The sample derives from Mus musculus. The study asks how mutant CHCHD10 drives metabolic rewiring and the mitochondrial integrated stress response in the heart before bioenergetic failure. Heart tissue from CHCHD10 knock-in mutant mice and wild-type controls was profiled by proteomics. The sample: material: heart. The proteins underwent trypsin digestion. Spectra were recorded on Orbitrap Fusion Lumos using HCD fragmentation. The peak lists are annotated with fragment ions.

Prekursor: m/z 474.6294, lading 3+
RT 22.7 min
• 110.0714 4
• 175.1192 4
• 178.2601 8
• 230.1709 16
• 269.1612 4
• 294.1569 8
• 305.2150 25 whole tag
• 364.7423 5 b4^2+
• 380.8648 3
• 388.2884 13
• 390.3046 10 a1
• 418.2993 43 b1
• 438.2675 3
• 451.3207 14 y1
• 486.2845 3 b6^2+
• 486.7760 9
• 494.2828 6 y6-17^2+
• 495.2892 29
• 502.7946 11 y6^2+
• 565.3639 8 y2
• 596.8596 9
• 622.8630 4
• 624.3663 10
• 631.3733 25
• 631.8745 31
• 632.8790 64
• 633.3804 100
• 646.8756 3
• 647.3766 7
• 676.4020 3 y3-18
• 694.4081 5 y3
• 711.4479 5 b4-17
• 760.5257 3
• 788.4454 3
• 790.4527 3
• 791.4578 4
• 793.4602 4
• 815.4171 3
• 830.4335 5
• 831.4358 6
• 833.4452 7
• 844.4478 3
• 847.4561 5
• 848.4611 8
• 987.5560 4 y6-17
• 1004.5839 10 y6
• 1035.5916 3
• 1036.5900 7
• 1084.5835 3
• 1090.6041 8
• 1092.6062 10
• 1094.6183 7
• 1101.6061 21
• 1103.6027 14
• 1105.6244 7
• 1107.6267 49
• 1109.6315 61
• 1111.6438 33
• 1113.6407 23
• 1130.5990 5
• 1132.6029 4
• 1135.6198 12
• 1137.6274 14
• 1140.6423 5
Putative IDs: {"[TMTpro]-LPGRENK[TMTpro]": "95%"}
Molecular formula: C50[13C]14H110N14[15N]4O17
Monoisotopic mass: 1420.8647 Da
Error: +1.1 ppm
Share of listed intensity explained: 18%
Backbone bonds with an ion: 4 of 6
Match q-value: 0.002
Protein: Large ribosomal subunit protein eL18 (Rpl18, P35980)
Position in protein: 72-78
Organism: Mus musculus
Neutral mass: 1420.866 Da
Order not fixed by the main ion series: P2-R4